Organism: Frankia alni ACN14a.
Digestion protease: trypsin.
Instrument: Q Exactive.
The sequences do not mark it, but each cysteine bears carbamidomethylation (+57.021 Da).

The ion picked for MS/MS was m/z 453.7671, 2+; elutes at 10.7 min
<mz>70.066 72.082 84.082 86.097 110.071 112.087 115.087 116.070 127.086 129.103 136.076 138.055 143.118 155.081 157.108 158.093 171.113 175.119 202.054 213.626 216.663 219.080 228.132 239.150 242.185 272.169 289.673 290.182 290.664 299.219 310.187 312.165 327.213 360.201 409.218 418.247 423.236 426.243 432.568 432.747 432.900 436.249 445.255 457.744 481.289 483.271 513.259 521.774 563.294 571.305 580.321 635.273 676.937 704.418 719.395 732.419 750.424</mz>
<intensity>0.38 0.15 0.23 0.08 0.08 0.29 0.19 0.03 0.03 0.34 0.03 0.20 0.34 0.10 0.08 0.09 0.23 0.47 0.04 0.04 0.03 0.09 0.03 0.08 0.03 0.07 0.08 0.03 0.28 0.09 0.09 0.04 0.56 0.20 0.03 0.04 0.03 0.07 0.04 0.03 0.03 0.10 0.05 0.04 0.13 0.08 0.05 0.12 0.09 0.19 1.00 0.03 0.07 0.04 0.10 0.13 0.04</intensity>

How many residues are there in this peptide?
Length: 9 residues.

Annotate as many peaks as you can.
| m/z | ion |
|---|---|
| 175.119 | y1 |
| 426.243 | y4 |
| 213.626 | y4^2 |
| 483.271 | y5 |
| 580.321 | y6 |
| 290.664 | y6^2 |
| 418.247 | y8^2 |
| 171.113 | b2 |
| 327.213 | b3 |
| 481.289 | b5 |
| 289.673 | b6^2 |
| 732.419 | b8 |
| 157.108 | y1-H2O |
| 158.093 | y1-NH3 |
| 312.165 | y3-NH3 |
| 409.218 | y4-NH3 |
| 563.294 | y6-NH3 |
| 719.395 | y7-NH3 |
| 360.201 | y7-NH3^2 |
| 310.187 | b3-NH3 |
| 143.118 | a2 |
| 299.219 | a3 |
| 704.418 | a8 |
| 445.255 | precursor-NH3^2 |
| 127.086 | int PG-CO |
| 155.081 | int PG |
| 70.066 | Imm-P |
| 72.082 | Imm-V |
| 112.087 | Imm-R-NH3 |

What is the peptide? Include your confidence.
AVRPGPPGR
Confidence: 0.99

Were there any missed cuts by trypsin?
There are none.

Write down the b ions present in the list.
b2, b3, b5, b6 and b8.

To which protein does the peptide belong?
ANTAR domain-containing protein (FRAAL6040, Q0RD10), residues 367 to 375.